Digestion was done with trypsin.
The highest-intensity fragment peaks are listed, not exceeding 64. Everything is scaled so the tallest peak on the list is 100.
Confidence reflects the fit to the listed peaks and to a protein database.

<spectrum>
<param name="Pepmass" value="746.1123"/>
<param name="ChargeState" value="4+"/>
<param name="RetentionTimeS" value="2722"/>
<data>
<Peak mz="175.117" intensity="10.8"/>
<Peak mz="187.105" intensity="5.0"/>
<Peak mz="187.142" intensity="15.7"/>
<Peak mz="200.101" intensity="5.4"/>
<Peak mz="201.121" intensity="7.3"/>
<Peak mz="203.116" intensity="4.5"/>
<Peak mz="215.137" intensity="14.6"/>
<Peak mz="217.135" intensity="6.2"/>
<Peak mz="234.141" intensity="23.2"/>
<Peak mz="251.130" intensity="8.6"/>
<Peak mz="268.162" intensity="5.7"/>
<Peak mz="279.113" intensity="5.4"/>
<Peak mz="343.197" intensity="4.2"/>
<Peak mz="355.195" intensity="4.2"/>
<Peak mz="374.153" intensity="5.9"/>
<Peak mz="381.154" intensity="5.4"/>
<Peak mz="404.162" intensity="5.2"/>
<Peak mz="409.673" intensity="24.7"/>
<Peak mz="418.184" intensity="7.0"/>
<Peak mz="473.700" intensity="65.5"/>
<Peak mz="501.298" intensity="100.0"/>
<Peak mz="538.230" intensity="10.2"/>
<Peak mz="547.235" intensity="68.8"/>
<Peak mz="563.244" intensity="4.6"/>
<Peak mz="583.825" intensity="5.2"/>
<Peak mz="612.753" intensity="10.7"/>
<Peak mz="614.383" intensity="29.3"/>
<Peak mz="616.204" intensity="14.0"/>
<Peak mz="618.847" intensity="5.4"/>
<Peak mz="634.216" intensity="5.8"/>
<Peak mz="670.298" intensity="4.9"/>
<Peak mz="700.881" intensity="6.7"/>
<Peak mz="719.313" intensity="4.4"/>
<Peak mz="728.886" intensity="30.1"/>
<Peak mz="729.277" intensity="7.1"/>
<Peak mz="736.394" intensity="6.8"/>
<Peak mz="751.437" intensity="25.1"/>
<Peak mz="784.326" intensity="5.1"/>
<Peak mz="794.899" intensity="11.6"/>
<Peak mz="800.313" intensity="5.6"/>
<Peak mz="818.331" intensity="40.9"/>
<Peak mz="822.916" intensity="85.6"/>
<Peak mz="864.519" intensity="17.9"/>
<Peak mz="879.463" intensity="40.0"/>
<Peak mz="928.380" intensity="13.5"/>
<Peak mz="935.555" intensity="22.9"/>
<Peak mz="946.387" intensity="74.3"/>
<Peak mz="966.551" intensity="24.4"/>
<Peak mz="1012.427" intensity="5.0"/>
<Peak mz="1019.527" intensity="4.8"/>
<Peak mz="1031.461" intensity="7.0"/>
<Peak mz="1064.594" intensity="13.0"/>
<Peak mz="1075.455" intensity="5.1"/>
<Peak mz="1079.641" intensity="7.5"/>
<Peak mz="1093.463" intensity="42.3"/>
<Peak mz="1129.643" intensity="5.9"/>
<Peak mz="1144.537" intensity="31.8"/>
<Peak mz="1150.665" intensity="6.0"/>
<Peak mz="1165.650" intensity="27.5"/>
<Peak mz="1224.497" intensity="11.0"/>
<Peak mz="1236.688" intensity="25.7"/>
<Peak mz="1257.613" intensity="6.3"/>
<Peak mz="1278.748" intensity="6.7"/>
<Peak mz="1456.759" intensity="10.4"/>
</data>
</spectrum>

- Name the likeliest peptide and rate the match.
  EHHDDLAQFMLGMGYATEALHLPGISK
Estimated probability: 0.99
Could also be: none found

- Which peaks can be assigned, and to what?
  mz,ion
200.101,int AQ
201.121,int IS
234.141,y2+
268.162,int LPG
279.113,int FM
355.195,int PGIS
374.153,b6++
404.162,b3+
409.673,b7++
473.700,b8++
501.298,y5+
538.230,b9-H2O++
547.235,b9++
612.753,b10++
614.383,y6+
616.204,b5-H2O+
618.847,y12++
634.216,b5+
728.886,y14++
729.277,b6-H2O+
751.437,y7+
800.313,b7-H2O+
818.331,b7+
822.916,y16++
864.519,y8+
879.463,y17++
928.380,b8-H2O+
935.555,y9+
946.387,b8+
1064.594,y10+
1075.455,b9-H2O+
1093.463,b9+
1165.650,y11+
1224.497,b10+
1236.688,y12+
1456.759,y14+